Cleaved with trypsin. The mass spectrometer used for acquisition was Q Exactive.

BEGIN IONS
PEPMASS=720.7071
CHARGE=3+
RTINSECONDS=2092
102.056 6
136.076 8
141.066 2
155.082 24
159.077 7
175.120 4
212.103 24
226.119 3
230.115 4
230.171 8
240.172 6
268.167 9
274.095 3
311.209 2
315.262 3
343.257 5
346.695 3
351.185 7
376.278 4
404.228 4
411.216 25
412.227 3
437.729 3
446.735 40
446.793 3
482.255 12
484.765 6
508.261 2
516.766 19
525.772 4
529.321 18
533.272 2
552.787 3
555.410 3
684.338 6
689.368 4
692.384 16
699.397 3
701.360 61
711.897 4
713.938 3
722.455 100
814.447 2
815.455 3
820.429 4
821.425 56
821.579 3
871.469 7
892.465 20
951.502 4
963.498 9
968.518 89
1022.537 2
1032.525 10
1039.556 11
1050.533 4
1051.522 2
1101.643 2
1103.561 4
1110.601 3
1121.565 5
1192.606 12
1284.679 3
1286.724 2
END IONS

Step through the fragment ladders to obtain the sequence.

The precursor m/z of 720.7071 at charge 3+ translates to a neutral mass of 2159.099 Da.

The y ladder begins at 19.018 (water plus a proton) and is read from the C-terminus:
y1 175.120: +156.102 = R
y3 404.228: +229.108 = a gap, perhaps Q + T
y4 533.272: +129.044 = E
y6 701.360: +168.088 = a gap, perhaps A + P
y7 814.447: +113.087 = L/I
y8 871.469: +57.022 = G
y9 968.518: +97.049 = P
y10 1039.556: +71.038 = A
y11 1110.601: +71.045 = A
Delta (MH+ - last y): 1049.51 = a gap, not read here

b series, read from the N-terminus, starting from a proton (1.007):
b1 343.257: +342.250 = L/I with the terminal +229.16
b 529.321: +186.064 = a gap, perhaps W, or A + D, or E + G
b 692.384: +163.063 = Y
b 821.425: +129.041 = E
b 892.465: +71.040 = A
b 963.498: +71.033 = A
b 1050.533: +87.035 = S
b 1121.565: +71.032 = A
b 1192.606: +71.041 = A

That gives (tmt)-L[186.064 Da]YEAASAAPGL[168.088 Da]E[229.108 Da]R; these steps do not settle the rest. Each L may be isoleucine.

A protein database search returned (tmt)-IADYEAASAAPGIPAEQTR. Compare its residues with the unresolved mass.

AD weighs 186.064, for the gap of 186.064.
PA weighs 168.090, for the gap of 168.088.
QT weighs 229.106, for the gap of 229.108.
Peptide mass: 2159.106 Da (calculated).

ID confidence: firm, 99%
Explained peaks: y1 = 175.120, y3 = 404.228, y4 = 533.272, y6 = 701.360, y6++ = 351.185, y7 = 814.447, y8 = 871.469, y9 = 968.518, y9++ = 484.765, y10 = 1039.556, y11 = 1110.601, b1 = 343.257, b3 = 529.321, b4 = 692.384, b5 = 821.425, b6 = 892.465, b7 = 963.498, b8 = 1050.533, b9 = 1121.565, b10 = 1192.606, y6-NH3 = 684.338, y9-NH3 = 951.502, y10-NH3 = 1022.537, b8-H2O = 1032.525, b9-H2O = 1103.561, a1 = 315.262, int(AS-H2O) = 141.066, int(PG) = 155.082, int(AS) = 159.077, int(QT-H2O) = 212.103, int(APG) = 226.119, int(QT) = 230.115, int(PGI) = 268.167, immonium E = 102.056, immonium Y = 136.076, cleaved tag = 230.171